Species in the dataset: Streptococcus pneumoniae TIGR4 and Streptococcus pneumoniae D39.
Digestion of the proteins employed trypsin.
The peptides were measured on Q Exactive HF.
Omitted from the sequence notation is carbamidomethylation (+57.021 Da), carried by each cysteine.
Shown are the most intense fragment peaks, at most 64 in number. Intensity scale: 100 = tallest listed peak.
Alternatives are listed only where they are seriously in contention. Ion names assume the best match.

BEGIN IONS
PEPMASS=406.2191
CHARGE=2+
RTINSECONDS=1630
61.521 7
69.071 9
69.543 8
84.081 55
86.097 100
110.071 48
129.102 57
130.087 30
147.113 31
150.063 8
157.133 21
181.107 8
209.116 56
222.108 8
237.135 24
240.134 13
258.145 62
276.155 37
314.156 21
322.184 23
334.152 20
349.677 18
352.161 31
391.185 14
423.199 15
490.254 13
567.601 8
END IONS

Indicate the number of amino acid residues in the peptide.
The peptide is 7 residues long.

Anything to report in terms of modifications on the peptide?
No reportable modification.

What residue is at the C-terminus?
K = lysine.

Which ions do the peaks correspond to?
y1 +K 147.113; y2 +E 276.155; y3 +D 391.185; y4 +V 490.254; y5^2+ +H 314.156; y6^2+ +A 349.677; b3 +IAH 322.184; y1-18 129.102; y1-17 130.087; y2-18 258.145; a2 157.133; HV internal 237.135; HVD internal 352.161; AHVD internal 423.199; imm. K-17 84.081; imm. L/I 86.097; imm. H 110.071

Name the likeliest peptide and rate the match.
IAHVDEK, firm, 99%